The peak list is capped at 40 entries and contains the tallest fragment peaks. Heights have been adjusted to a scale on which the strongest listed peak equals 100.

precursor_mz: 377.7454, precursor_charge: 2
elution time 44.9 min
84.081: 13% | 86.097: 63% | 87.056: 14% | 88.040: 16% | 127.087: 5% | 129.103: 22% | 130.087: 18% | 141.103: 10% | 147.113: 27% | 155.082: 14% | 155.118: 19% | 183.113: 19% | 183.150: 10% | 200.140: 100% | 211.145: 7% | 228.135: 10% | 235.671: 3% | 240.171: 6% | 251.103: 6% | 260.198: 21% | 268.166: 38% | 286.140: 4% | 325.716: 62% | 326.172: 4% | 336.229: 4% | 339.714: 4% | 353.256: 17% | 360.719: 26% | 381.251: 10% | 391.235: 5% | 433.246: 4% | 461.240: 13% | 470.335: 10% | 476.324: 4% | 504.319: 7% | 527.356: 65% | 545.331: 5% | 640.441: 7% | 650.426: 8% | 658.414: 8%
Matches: {"NIGPLIK": "99%"}
Chemical formula: C35H63N9O9
Precursor mass error: +1.8 ppm
Explained intensity: 65%
Cleavages seen: 5 of 6
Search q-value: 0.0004
Protein: NADH-ubiquinone oxidoreductase 75 kDa subunit, mitochondrial (ndufs1, Q5RKM2)
Protein positions: 168-174
Protein's organism: Danio rerio
Order taken from the database: P4-L5
Assigned peaks: y1 +K = 147.113, y2 +I = 260.198, y4 +PL = 470.335, y4++ = 235.671, y5 +G = 527.356, y6 +I = 640.441, b2 +NI = 228.135, y1-H2O = 129.103, y1-NH3 = 130.087, a1 = 87.056, a2 = 200.140, int. GP-CO = 127.087, int. GP = 155.082, int. PL-CO = 183.150, int. PL = 211.145, int. IGP = 268.166, int. IGPL = 381.251, K-NH3 immonium = 84.081, L/I immonium = 86.097

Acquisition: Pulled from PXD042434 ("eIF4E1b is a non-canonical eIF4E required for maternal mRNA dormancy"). Derived from Danio rerio. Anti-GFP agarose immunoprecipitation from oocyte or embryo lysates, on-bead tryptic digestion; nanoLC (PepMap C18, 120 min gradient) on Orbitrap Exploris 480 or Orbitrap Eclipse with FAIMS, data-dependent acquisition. Peptides were produced with trypsin as the protease. Which fragmentation method? HCD.